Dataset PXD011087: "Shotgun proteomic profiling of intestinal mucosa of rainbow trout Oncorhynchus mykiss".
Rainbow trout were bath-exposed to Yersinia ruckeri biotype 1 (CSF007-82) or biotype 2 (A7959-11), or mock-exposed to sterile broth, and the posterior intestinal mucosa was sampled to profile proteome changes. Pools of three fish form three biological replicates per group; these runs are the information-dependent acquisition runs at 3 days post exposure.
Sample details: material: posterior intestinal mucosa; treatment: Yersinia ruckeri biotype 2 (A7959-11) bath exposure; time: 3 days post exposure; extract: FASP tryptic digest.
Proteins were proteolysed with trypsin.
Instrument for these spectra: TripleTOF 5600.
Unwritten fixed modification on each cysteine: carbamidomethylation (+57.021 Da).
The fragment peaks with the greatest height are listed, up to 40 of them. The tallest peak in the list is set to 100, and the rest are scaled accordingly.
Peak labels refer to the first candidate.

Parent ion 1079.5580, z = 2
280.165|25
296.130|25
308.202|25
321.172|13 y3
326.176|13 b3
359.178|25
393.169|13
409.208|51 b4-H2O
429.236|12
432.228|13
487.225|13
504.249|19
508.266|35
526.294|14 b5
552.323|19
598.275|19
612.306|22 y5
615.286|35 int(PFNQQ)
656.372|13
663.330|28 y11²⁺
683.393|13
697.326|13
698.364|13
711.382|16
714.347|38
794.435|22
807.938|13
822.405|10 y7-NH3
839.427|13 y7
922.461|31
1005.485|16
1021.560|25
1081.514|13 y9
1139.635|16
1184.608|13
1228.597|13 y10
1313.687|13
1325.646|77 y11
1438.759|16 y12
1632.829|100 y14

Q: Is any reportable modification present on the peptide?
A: Nope.

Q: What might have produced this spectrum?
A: LDPTVPPIPFNQQVYQSSK (0.99)

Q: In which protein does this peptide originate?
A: Fatty-acid amide hydrolase 1 (LOC110538411, A0A8C7NHQ6), residues 336 to 354.

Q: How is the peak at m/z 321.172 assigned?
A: m/z 321.172 is y3: the last 3 residues (SSK), charge 1+.

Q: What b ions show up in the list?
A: b3 and b5.

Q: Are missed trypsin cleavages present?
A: No missed cleavages.